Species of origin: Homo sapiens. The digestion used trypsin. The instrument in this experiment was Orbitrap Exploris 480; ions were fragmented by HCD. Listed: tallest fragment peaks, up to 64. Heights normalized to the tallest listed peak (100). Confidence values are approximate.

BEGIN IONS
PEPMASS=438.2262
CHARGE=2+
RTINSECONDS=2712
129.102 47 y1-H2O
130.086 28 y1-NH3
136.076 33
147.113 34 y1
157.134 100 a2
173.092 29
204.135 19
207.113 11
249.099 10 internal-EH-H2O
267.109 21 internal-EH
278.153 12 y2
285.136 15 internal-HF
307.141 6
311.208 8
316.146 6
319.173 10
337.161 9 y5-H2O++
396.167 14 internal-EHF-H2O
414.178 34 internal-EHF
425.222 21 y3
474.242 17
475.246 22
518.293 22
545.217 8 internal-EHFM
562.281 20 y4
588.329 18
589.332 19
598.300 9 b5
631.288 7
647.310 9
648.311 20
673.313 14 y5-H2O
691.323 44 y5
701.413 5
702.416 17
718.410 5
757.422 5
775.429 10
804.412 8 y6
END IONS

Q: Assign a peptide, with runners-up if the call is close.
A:
* AIEHFMK, probability 99%

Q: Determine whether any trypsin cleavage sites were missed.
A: No missed sites.

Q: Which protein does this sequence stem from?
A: Poly [ADP-ribose] polymerase 1 (PARP1, P09874), residues 610 to 616.